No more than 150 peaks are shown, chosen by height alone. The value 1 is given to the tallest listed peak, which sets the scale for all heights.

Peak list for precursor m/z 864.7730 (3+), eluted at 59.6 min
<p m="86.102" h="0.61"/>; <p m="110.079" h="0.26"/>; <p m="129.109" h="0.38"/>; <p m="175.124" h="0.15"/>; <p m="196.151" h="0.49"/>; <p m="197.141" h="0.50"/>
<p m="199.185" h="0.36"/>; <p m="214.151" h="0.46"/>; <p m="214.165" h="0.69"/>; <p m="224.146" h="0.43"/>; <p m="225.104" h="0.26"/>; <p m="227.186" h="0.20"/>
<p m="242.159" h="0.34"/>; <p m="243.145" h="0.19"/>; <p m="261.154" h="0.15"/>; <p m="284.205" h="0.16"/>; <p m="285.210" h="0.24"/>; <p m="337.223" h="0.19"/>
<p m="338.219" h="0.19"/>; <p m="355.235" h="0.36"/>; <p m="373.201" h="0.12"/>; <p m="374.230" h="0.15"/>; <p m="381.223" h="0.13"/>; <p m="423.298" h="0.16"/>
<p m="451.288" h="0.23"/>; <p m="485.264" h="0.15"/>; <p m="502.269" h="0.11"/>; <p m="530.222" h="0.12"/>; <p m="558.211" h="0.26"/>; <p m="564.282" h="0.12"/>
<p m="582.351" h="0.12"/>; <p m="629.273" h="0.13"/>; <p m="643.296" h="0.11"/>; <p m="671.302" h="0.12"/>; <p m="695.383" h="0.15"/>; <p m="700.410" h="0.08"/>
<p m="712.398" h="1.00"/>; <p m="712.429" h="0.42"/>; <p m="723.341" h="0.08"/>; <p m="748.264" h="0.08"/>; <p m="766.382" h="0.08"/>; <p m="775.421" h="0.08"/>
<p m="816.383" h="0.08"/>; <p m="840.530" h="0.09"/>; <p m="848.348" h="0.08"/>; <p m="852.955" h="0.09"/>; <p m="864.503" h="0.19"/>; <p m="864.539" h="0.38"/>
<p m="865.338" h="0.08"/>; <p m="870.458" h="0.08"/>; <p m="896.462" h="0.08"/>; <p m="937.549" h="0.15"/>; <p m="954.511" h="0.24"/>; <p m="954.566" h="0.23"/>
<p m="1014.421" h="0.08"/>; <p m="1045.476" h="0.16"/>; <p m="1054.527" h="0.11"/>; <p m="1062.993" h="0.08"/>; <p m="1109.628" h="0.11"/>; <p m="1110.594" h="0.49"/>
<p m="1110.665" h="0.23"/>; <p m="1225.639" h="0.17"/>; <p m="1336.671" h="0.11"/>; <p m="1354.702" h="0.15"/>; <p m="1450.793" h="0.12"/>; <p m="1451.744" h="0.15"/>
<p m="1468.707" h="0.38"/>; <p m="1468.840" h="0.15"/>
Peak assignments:
m/z 175.124: y_1 +R
m/z 374.230: y_4 +AGA
m/z 502.269: y_5 +Q
m/z 712.398: y_7 +PI
m/z 840.530: y_8 +K
m/z 954.566: y_9 +N
m/z 1110.665: y_11 +GV
m/z 1225.639: y_12 +D
m/z 1354.702: y_13 +E
m/z 1468.707: y_14 +N
m/z 852.955: y_16++ +HV
m/z 896.462: y_17++ +S
m/z 1062.993: y_20++ +MMA
m/z 242.159: b_2 +QI
m/z 355.235: b_3 +I
m/z 485.264: y_5-NH3
m/z 695.383: y_7-NH3
m/z 937.549: y_9-NH3
m/z 1336.671: y_13-H2O
m/z 1450.793: y_14-H2O
m/z 1451.744: y_14-NH3
m/z 775.421: y_15-H2O++
m/z 1054.527: y_20-NH3++
m/z 1110.594: y_21-H2O++
m/z 224.146: b_2-H2O
m/z 337.223: b_3-H2O
m/z 338.219: b_3-NH3
m/z 451.288: b_4-NH3
m/z 582.351: b_5-NH3
m/z 870.458: b_8-H2O
m/z 214.151: a_2
m/z 243.145: internal-NK
Suggested sequence: QIIIMMASHVNEDGVNKPIQAGAR
Confidence: 0.99
Molecular formula: C110H186N34O34S2
Calculated monoisotopic mass: 2591.3312 Da
Mass error: -13.1 ppm
Explained intensity: 47%
Backbone bonds with an ion: 15 of 23
Stretches of unproven order: Q1-I2, M5-A7, H9-V10, G14-V15, P18-I19, A21-A23

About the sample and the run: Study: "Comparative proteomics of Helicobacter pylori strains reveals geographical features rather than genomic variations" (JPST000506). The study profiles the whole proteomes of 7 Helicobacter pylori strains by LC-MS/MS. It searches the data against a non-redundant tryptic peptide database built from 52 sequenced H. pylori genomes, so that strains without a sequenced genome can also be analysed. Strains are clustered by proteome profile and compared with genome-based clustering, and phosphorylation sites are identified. Sample details: organism: Helicobacter pylori. The protein sample was treated with trypsin for digestion.